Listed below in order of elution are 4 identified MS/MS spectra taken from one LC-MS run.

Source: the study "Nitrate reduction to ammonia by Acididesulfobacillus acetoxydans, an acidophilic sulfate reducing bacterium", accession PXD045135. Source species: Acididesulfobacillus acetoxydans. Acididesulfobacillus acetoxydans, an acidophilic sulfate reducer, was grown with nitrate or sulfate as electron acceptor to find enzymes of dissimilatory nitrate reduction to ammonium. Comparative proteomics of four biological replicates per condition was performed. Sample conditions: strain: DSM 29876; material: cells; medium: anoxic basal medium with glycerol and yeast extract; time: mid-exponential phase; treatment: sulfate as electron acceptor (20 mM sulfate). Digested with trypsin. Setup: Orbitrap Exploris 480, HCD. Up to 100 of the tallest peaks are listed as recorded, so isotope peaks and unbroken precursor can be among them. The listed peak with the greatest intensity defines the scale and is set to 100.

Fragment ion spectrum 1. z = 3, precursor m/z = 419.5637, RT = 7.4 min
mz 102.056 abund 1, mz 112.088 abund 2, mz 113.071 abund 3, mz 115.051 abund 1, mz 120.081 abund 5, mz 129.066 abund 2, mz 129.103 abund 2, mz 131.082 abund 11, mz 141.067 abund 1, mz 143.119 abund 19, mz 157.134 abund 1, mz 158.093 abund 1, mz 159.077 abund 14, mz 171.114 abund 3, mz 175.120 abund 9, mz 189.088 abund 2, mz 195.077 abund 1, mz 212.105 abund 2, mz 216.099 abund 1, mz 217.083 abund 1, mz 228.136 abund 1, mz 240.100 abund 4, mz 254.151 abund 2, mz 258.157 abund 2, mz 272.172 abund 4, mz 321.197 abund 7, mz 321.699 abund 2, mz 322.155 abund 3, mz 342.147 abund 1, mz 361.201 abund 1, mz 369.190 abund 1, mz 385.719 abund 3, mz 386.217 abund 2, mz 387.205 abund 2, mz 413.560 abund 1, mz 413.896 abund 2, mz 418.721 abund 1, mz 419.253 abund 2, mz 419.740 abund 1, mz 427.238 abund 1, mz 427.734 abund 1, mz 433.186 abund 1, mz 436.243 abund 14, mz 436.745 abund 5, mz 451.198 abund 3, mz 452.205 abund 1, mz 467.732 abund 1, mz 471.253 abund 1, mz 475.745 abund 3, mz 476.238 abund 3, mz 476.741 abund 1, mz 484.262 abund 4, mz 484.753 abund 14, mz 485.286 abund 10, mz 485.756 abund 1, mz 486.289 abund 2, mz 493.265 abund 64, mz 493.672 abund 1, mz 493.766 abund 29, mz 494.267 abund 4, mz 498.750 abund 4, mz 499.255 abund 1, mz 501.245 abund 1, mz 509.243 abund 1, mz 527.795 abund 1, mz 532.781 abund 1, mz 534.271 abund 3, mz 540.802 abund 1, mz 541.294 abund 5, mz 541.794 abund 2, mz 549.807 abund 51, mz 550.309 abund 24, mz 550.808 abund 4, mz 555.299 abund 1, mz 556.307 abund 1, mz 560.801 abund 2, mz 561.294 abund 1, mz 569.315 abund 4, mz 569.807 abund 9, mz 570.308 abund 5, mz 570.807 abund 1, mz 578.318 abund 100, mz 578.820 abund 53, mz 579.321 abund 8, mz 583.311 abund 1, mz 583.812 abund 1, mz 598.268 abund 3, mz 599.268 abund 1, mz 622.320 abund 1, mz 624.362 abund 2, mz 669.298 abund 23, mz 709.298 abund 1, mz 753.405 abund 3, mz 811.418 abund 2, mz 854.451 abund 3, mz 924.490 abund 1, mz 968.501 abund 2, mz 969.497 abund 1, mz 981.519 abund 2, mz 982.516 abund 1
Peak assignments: y1 (175.120); y4 (485.286); y5++ (321.197); y6++ (385.719); y7++ (436.243); y8++ (493.265); y9++ (549.807); y10++ (578.318); b2 (159.077); y1-NH3 (158.093); y5-NH3 (624.362); y6-NH3 (753.405); y7-NH3 (854.451); y7-H2O++ (427.238); y7-NH3++ (427.734); y8-NH3 (968.501); y8-H2O++ (484.262); y8-NH3++ (484.753); y9-H2O++ (540.802); y9-NH3++ (541.294); y10-H2O++ (569.315); y10-NH3++ (569.807); b2-H2O (141.067); b3-H2O (254.151); b10-H2O++ (532.781); a2 (131.082); prec-H2O+++ (413.560); int GL-CO (143.119); int GL (171.114); int NT (216.099); int LN (228.136); int NTER (501.245); immonium E (102.056); immonium R-NH3 (112.088); y5++ iso1 (321.699); y6++ iso1 (386.217); prec-H2O+++ iso1 (413.896); y7++ iso1 (436.745); y4 iso1 (486.289); y8++ iso1 (493.766); y8++ iso2 (494.267); y9-NH3++ iso1 (541.794); y9++ iso1 (550.309); y9++ iso2 (550.808); y10-NH3++ iso1 (570.308); y10-NH3++ iso2 (570.807); y10++ iso1 (578.820); y10++ iso2 (579.321); y8-NH3 iso1 (969.497)
Likeliest peptide: TGLNTERPVNR - 0.99
Modifications: none
Elemental formula: C51H89N19O18
Precursor error: +4.7 ppm
Explained intensity: 82%
Bond coverage: 8 of 10

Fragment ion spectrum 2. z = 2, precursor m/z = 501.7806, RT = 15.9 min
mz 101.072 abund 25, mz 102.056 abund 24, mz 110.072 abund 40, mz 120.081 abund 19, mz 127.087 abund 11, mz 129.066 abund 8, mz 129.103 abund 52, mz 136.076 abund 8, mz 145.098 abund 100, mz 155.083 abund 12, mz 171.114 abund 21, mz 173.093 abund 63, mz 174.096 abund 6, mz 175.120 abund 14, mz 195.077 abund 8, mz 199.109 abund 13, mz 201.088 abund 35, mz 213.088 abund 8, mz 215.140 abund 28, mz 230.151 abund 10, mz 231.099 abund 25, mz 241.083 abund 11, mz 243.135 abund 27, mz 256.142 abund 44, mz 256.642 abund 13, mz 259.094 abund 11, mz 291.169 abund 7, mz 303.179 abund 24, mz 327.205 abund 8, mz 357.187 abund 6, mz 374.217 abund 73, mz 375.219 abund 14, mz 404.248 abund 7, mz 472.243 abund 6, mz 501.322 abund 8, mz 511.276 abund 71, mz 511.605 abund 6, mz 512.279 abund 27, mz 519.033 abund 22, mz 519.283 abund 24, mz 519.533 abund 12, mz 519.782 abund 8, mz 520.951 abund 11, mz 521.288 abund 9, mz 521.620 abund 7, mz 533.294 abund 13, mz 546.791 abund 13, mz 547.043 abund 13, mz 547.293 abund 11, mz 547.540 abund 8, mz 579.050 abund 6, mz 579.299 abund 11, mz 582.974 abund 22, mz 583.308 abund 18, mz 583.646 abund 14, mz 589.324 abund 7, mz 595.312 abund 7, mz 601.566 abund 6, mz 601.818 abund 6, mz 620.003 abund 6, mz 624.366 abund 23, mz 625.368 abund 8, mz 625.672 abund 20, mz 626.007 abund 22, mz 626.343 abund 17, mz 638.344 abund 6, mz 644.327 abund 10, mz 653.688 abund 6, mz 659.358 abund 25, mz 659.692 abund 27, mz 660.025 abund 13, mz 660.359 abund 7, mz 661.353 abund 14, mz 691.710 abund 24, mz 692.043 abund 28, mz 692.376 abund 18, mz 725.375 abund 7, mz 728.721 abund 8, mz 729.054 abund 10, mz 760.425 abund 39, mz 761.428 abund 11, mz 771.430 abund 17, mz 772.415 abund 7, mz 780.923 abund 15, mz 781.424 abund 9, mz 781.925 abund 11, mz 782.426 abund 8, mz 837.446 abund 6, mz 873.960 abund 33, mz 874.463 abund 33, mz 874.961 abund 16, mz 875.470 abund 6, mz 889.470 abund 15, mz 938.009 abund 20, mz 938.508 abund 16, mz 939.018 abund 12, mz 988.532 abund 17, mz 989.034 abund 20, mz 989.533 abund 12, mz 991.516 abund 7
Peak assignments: y3 (291.169); y4 (404.248); y5 (533.294); y6 (661.353); y7 (760.425); y8 (889.470); b2 (243.135); y1-H2O (129.103); y6-NH3 (644.327); a2 (215.140); immonium Q (101.072); immonium E (102.056); y7 iso1 (761.428)
Likeliest peptide: LEVQELSGK - 0.90
Modifications: none
Elemental formula: C43H75N11O16
Precursor error: +7.3 ppm
Explained intensity: 15%
Bond coverage: 6 of 8
Apparently also in the isolation window: TAEEPTKGELRDGKGYFLHAGAR (5+), giving b2 (173.093); y1 (175.120); y3 (303.179); y4 (374.217); y5 (511.276); y7 (771.430); y9 (991.516)

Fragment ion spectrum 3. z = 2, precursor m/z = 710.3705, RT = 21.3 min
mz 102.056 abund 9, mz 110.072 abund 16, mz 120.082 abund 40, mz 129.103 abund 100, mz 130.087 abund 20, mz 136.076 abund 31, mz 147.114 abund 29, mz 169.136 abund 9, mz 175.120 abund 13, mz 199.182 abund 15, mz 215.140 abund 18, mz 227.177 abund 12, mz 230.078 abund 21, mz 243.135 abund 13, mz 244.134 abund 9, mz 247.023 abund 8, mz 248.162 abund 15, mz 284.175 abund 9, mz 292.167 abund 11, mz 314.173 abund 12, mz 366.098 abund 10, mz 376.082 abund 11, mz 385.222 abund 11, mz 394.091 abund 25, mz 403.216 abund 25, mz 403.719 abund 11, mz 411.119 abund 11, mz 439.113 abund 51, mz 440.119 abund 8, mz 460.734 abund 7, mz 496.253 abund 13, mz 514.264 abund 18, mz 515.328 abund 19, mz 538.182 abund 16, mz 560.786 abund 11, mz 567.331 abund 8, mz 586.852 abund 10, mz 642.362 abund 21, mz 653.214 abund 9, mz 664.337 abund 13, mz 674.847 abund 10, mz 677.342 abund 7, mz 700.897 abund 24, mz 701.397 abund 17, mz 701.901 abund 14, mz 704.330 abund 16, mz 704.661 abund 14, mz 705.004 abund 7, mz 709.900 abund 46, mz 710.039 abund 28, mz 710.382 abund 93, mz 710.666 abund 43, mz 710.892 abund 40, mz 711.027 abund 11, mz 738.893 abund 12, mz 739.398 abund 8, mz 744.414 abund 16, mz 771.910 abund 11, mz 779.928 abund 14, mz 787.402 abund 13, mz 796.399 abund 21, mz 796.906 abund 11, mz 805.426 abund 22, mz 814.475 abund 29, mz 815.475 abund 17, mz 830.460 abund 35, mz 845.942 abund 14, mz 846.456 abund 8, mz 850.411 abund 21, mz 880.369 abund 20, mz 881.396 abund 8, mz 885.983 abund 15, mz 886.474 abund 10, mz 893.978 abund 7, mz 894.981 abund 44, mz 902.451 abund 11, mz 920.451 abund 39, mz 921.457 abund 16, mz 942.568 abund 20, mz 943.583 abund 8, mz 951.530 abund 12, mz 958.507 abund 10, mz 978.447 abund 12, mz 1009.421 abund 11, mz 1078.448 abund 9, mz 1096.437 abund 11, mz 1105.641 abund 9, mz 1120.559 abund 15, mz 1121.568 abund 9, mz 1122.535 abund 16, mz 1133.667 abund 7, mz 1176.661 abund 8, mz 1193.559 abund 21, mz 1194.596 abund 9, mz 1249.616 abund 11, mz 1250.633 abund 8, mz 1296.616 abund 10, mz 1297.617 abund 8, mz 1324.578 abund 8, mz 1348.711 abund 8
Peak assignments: y1 (175.120); y6 (664.337); y7 (850.411); y10 (1122.535); y11 (1193.559); b2 (227.177); b9 (958.507); a2 (199.182)
Likeliest peptide: LLAGSQWTTDTAR - 0.90
Modifications: none
Elemental formula: C61H98N18O21
Precursor error: +7.8 ppm
Explained intensity: 7%
Bond coverage: 6 of 12
Apparently also in the isolation window: ELAYKGELPGITK (2+), giving y1 (147.114); b2 (243.135); y2 (248.162); b3 (314.173); y8 (814.475); y9 (942.568); y11 (1176.661)

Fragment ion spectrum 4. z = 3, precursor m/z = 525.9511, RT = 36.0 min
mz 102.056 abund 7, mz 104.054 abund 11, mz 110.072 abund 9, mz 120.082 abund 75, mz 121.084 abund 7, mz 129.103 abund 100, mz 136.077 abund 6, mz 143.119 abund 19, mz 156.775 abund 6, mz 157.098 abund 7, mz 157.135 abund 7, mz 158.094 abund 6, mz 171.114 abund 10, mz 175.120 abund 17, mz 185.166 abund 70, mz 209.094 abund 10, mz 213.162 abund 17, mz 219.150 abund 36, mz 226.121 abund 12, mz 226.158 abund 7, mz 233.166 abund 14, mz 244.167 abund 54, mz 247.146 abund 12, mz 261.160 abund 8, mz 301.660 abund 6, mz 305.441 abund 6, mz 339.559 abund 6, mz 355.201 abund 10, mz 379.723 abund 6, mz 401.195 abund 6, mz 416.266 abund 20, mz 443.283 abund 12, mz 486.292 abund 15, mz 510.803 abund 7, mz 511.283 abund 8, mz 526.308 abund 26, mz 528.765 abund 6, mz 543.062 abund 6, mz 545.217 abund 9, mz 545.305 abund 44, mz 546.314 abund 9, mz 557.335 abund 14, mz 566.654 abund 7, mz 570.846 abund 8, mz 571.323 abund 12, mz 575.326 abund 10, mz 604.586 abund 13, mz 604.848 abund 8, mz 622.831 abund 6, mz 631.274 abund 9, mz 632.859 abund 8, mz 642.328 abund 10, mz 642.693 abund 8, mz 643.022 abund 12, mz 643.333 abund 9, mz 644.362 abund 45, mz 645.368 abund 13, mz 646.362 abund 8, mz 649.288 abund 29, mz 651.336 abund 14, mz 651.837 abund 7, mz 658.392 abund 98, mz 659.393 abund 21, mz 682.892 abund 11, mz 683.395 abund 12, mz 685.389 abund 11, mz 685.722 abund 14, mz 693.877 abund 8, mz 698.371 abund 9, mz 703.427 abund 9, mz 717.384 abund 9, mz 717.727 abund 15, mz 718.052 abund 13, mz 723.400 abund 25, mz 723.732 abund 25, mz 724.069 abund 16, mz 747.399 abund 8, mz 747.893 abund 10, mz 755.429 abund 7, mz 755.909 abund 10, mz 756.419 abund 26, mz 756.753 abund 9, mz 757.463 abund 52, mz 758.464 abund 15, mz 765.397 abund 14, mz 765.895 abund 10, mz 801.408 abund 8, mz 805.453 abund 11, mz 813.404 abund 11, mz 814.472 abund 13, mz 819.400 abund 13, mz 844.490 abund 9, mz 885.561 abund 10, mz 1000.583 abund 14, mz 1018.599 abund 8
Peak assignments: y2 (244.167); y4 (486.292); y5 (557.335); y6 (644.362); y7 (757.463); y8 (814.472); b6 (649.288); b8 (819.400); y1-H2O (129.103); y2-H2O (226.158); y3-H2O (355.201); y12-H2O++ (604.848); b6-H2O (631.274); immonium E (102.056); immonium M (104.054); y6 iso1 (645.368); y7 iso1 (758.464)
Likeliest peptide: TM[+15.9949]TLADLGLSALEPK - 0.99
Modifications: oxidation on M2
Elemental formula: C68H118N16O24S
Precursor error: +5.6 ppm
Explained intensity: 27%
Bond coverage: 7 of 14
Apparently also in the isolation window: VIFVNKLDRENANLDKVLEQLR (5+), giving y1 (175.120); b2 (213.162); y3 (416.266); y4 (545.305); y5 (658.392); y7 (885.561); y8 (1000.583)